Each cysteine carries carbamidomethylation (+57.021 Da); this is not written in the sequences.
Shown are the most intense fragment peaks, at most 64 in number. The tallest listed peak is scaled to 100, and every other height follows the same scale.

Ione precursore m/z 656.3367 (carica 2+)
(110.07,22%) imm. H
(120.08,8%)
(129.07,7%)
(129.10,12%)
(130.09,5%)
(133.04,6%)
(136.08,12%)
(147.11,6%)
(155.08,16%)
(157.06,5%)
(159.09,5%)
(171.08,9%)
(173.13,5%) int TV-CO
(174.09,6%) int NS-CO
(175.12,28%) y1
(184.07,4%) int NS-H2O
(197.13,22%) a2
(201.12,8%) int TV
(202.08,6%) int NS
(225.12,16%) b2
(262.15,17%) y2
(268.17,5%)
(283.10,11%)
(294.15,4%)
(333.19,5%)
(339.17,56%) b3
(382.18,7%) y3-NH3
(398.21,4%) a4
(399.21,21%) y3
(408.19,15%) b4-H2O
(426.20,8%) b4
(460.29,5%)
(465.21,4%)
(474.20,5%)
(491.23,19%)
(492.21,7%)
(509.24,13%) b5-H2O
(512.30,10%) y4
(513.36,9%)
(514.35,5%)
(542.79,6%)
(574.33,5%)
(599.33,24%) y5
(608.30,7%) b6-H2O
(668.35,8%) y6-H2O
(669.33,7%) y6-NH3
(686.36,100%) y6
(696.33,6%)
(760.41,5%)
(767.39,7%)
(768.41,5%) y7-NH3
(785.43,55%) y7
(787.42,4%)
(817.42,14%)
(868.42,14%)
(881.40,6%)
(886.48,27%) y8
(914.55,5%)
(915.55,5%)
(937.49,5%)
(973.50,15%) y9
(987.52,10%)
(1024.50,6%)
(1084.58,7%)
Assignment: (-17.03)-QLNSTVSSLHSR
How sure: 99%
PTMs: cyclisation to pyroglutamate on the N-terminus
Chemical formula: C54H90N18O20
Mass error: +0.7 ppm
Cleavages seen: 10 of 11
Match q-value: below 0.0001
Source protein: RUN and FYVE domain-containing protein 2 (RUFY2, Q8WXA3)
Position in protein: 215-226
Protein's organism: Homo sapiens
Neutral mass: 1310.659 Da
Residues whose order the peaks leave open: Q1-L2

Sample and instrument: This sample is of Homo sapiens origin. Sample details: strain: U2OS; material: cells; genotype: TMEM55B wild type-GFP expression (adenovirus); treatment: sodium arsenite; dose: 300 µM; time: 2 h; extract: GFP pull-down, gel band, chymotrypsin digest. Fragmentation was carried out by HCD, with Orbitrap Fusion Lumos as the instrument.